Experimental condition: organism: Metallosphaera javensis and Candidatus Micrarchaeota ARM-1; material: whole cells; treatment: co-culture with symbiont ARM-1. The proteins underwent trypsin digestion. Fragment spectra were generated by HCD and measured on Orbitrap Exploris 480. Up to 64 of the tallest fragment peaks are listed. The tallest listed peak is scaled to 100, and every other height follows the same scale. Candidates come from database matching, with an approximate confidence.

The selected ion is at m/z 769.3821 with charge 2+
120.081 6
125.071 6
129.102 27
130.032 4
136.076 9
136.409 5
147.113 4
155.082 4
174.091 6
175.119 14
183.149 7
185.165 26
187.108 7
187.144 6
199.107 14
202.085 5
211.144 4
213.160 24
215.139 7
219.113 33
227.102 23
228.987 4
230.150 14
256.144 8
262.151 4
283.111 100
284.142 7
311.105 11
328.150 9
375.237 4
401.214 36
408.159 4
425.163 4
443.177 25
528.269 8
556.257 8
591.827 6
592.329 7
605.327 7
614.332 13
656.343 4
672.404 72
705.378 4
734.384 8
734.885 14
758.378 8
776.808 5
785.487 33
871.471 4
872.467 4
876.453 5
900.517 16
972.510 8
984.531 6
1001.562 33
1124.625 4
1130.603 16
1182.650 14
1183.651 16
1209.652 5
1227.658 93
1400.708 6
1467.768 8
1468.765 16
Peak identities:
283.111  a2
1227.658  y11
672.404  y6
785.487  y7
1001.562  y9
443.177  internal-PETD
227.102  internal-PE
900.517  y8
1130.603  y10
199.107  internal-PE-28
175.119  y1
614.332  y11^2+
311.105  b2
136.076  imm Y
328.150  internal-PET
556.257  internal-PETDI
605.327  y11-18^2+
183.149  internal-IP-28
984.531  y9-17
1209.652  y11-18
262.151  y2
211.144  internal-IP
375.237  y3
408.159  b3
Possible peptides: {"M(ox)YPETDIPSILSR": "almost certain"}
Modified residues: oxidation on M1
Molecular formula: C67H108N16O23S
Calculated mass: 1536.7494 Da
Precursor mass error: +0.2 ppm
Intensity explained: 58%
Bonds covered: 9 of 12
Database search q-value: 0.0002